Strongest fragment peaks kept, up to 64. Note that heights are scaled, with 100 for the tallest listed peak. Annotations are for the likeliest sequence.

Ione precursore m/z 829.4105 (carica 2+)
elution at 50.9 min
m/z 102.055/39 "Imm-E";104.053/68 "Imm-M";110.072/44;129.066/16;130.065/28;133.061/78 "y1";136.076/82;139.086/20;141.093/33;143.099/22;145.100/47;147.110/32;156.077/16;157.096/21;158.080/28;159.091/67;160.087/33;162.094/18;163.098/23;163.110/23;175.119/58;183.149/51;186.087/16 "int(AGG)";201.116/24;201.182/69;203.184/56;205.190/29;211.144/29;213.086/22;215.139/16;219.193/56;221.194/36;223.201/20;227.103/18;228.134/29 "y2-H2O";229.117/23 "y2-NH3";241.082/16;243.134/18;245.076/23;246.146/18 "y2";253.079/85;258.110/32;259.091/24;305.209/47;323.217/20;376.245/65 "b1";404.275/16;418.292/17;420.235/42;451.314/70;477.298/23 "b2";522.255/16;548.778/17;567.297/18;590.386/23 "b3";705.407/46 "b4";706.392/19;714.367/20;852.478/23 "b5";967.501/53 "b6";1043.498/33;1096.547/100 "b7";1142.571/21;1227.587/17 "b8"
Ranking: {"[+304.2054]-ATIDFDEMAGGLN": "firm"}
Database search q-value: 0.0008
From protein: Signal recognition particle 54 kDa protein (C7M84_002127, A0A3R7SWX2)
Taxon: Penaeus vannamei
Neutral mass: 1656.806 Da
Stretches of unproven order: A9-G11

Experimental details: The sample under study is from Penaeus vannamei. Sample details: material: hepatopancreas; treatment: white spot syndrome virus infection; time: 12 h post infection. Enzyme: trypsin. Measured on Q Exactive HF.